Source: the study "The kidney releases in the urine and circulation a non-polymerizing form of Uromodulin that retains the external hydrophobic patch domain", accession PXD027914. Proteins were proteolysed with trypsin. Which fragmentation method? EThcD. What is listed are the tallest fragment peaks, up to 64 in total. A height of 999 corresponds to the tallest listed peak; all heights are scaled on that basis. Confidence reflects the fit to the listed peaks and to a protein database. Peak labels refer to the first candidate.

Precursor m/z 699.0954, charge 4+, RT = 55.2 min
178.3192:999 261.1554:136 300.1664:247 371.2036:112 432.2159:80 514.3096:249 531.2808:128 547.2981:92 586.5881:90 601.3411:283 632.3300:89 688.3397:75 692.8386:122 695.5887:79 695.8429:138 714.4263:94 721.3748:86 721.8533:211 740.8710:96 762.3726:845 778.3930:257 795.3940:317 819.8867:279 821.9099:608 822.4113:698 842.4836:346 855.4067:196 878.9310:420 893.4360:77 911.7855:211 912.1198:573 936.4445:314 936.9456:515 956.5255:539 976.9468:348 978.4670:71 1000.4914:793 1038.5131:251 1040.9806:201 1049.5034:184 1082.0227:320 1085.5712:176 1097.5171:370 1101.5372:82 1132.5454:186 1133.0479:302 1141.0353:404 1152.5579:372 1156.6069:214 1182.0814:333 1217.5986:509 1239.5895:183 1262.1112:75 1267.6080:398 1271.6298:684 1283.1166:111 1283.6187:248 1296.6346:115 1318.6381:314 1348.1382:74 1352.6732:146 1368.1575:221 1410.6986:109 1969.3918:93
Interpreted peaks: 762.3726 [z14^2], 1000.4914 [c18^2], 822.4113 [c15^2 isotope], 1271.6298 [c11], 821.9099 [c15^2], 956.5255 [c8], 936.9456 [c17^2 isotope], 1217.5986 [c22^2], 878.9310 [c16^2], 1141.0353 [z21^2], 1267.6080 [z23^2], 1152.5579 [z10], 1097.5171 [z20^2], 976.9468 [z18^2], 842.4836 [c7], 1182.0814 [c21^2], 1082.0227 [c19^2], 795.3940 [z7], 1318.6381 [c24^2], 936.4445 [c17^2], 1133.0479 [c20^2 isotope], 601.3411 [c5], 819.8867 [z15^2], 778.3930 [c14^2], 1038.5131 [z9], 514.3096 [c4], 1283.6187 [c23^2 isotope], 1156.6069 [c10], 721.8533 [c13^2], 1040.9806 [z19^2], 855.4067 [z16^2], 1132.5454 [c20^2], 1239.5895 [z11], 1085.5712 [c9], 1352.6732 [z12], 261.1554 [c2], 531.2808 [z5], 1283.1166 [c23^2], 1410.6986 [z13+H], 714.4263 [c6], 547.2981 [y5], 632.3300 [z6], 432.2159 [z4]
Match: DKRPSIQNEADNGLSNDKYTVAMAR
How sure: 99%
Other candidates: none
Mods: none | Calculated monoisotopic mass: 2792.3512 Da | Precursor mass error: +0.5 ppm | Intensity explained: 78% | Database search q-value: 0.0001 | Observed mass: 2792.352 Da | Residues whose order the peaks leave open: D1-K2, R3-P4, N12-G13